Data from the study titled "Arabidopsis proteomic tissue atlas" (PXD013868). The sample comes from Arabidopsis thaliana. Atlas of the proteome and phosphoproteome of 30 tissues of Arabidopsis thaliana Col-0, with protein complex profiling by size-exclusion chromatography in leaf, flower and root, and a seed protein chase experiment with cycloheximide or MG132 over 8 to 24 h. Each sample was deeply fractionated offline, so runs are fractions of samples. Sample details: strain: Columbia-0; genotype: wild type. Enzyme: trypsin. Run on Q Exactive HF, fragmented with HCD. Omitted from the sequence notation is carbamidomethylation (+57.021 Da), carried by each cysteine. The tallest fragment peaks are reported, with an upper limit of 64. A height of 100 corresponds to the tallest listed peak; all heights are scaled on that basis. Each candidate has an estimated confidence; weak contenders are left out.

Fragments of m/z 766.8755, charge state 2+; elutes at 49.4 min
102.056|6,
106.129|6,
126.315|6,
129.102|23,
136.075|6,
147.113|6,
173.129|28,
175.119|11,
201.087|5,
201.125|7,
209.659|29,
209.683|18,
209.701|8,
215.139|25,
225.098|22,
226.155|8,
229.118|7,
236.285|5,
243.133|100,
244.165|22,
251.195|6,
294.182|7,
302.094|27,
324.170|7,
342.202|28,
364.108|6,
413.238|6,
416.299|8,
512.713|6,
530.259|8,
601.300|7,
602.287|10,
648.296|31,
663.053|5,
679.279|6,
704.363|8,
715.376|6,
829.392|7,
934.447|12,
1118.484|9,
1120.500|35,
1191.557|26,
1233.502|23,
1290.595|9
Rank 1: LEVAGETESDLNQK, highly likely
Modifications: none; Calculated monoisotopic mass: 1531.7366 Da; Backbone bonds with an ion: 6 of 13; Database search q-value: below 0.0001; Measured neutral mass: 1531.736 Da; Order not shown by the fragments: L1-E2, G5-E6, T7-E8, S9-Q13
Ions assigned: imm E = 102.056, y1-H2O+ = 129.102, y1+ = 147.113, internal-EV-CO = 201.125, a2+ = 215.139, internal-EV = 229.118, b2+ = 243.133, b3+ = 342.202, b4+ = 413.238, y6+ = 704.363, b8+ = 829.392, y8+ = 934.447, y10+ = 1120.500, y11+ = 1191.557, y12+ = 1290.595